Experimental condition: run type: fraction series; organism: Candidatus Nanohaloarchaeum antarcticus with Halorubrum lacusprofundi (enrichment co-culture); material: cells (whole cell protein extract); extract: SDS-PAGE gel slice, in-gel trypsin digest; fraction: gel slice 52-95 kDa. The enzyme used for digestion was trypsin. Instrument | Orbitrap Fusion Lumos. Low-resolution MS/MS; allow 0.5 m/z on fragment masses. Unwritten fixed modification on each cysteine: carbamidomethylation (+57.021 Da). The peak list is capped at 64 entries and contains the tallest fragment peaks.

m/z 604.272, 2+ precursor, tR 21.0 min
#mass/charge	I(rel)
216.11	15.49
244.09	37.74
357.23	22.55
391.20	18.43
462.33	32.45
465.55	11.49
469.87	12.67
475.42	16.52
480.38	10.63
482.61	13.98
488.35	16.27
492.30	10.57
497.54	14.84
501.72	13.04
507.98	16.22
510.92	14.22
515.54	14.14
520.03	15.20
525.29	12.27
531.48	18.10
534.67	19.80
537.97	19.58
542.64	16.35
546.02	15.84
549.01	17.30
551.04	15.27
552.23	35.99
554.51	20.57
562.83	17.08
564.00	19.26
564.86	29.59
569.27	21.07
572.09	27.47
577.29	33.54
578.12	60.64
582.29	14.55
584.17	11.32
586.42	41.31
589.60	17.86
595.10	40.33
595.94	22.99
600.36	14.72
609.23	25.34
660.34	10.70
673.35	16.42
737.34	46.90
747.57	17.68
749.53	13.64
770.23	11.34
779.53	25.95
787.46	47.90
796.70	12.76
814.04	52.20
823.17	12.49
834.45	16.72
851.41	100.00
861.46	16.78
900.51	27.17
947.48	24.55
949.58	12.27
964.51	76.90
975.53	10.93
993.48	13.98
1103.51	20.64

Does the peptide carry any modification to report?
Yes, the peptide is modified: oxidation on M6.

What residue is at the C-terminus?
That is arginine (R).

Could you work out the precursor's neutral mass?
The neutral mass is 1206.529 Da, from (m/z − 1.00728) × 2.

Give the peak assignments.
216.11 [a2], 244.09 [b2], 357.23 [b3], 391.20 [y3], 462.33 [y4], 582.29 [b5-NH3], 595.10 [parent-H2O++], 609.23 [y5], 737.34 [y6], 851.41 [y7], 947.48 [y8-NH3], 964.51 [y8]

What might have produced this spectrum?
#1 NELNQM(+15.99)ASER (99%)

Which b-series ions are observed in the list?
b2 and b3.

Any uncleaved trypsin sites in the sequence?
No missed cleavages.